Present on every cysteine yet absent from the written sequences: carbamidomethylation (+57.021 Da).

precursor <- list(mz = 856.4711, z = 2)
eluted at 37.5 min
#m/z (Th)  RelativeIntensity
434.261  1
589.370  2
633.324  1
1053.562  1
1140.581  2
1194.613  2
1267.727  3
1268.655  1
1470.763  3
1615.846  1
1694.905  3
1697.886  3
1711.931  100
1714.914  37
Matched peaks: 434.261 [y4], 1194.613 [y11], 1470.763 [y13 +LY], 589.370 [b5], 1711.931 [p]
Candidates:
1. KILYACDTLSLSSIK: high
Chemical formula: C76H130N18O24S
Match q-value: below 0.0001
Source protein: Nucleotide-binding universal stress protein, UspA family (SAMN05444388_104354, A0A1M5MY90)
Protein positions: 151-165
Stretches of unproven order: K1-I2, L3-Y4, C6-L11, S12-K15

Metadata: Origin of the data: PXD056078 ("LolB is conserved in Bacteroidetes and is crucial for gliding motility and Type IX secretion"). Species sampled: Flavobacterium johnsoniae. Proteolysis: trypsin. Spectrometer: timsTOF Pro.